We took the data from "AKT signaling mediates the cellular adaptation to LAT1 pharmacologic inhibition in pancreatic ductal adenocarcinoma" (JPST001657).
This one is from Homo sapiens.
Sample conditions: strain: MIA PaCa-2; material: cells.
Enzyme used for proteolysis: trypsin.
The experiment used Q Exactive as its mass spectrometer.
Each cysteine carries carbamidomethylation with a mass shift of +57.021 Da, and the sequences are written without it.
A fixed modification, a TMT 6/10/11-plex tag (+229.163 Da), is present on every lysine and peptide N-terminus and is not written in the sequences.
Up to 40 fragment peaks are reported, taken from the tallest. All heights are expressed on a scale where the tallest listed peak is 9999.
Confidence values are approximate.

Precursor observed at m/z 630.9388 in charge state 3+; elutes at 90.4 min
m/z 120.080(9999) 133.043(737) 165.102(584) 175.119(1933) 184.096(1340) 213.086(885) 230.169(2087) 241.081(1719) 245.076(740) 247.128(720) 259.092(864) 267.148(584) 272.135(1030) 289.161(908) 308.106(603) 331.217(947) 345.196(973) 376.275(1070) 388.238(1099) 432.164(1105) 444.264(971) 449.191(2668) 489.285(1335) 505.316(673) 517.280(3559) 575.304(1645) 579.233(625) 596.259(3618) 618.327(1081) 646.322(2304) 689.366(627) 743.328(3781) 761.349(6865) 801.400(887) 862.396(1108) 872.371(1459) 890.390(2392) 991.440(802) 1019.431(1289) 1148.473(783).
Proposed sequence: TGEEDEEEFFCNR (near certain, 99%)
PTMs: only the fixed ones; Calculated mass: 1889.7941 Da; Mass error: +0.3 ppm; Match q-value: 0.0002; Protein: E3 SUMO-protein ligase RanBP2 (RANBP2, P49792); Residues the ladder does not order: none
Peak assignments:
m/z 120.080(9999) [immonium F] 133.043(737) [immonium C(cam)] 165.102(584) [n/a] 175.119(1933) [y1] 184.096(1340) [n/a] 213.086(885) [n/a] 230.169(2087) [whole tag] 241.081(1719) [internal EE-H2O] 245.076(740) [internal ED] 247.128(720) [n/a] 259.092(864) [internal EE] 267.148(584) [n/a] 272.135(1030) [y2-NH3] 289.161(908) [y2] 308.106(603) [internal FC] 331.217(947) [b1] 345.196(973) [n/a] 376.275(1070) [n/a] 388.238(1099) [b2] 432.164(1105) [y3-NH3] 444.264(971) [n/a] 449.191(2668) [y3] 489.285(1335) [a3] 505.316(673) [n/a] 517.280(3559) [b3] 575.304(1645) [n/a] 579.233(625) [y4-NH3] 596.259(3618) [y4] 618.327(1081) [a4] 646.322(2304) [b4] 689.366(627) [n/a] 743.328(3781) [y5] 761.349(6865) [b5] 801.400(887) [n/a] 862.396(1108) [a6] 872.371(1459) [y6] 890.390(2392) [b6] 991.440(802) [a7] 1019.431(1289) [b7] 1148.473(783) [b8].